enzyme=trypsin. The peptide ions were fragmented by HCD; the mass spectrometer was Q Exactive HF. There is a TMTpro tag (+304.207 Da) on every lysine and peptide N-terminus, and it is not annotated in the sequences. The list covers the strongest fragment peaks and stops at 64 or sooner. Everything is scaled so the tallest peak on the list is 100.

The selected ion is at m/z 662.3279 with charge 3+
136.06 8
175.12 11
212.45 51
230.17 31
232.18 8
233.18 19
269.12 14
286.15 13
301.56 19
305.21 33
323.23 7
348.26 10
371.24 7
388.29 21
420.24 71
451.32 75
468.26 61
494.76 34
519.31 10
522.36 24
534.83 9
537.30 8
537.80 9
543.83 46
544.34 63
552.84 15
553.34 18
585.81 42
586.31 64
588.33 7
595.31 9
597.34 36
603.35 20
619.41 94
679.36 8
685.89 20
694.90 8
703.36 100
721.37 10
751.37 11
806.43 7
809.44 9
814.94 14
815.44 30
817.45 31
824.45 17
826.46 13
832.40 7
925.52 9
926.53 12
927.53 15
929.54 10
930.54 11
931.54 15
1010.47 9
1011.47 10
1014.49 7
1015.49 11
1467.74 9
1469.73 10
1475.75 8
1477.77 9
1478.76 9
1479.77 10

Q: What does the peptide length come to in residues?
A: 11 residues.

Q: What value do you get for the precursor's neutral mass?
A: 1983.962 Da, i.e. (m/z − 1.00728) × 3.

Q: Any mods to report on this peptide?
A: Yes. Modification list: phosphorylation on S3 and phosphorylation on S8.

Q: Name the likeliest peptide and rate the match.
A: {"DVS(+79.97)DERLS(+79.97)PAK": 0.99}

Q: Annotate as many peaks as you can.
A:
cleaved tag 305.21
b1 420.24
y1 451.32
b6-H3PO4²⁺ 494.76
b2 519.31
y2 522.36
y7-H3PO4²⁺ 543.83
b3-H3PO4 588.33
y3 619.41
b4-H3PO4 703.36
b5-H3PO4 832.40

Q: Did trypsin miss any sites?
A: Missed after R6; count 1.

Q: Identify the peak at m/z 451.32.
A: That's y1 at m/z 451.32, in other words the last residue (K), charge 1+.

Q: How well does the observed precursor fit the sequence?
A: The computed m/z is 662.3261; the error is therefore +2.7 ppm.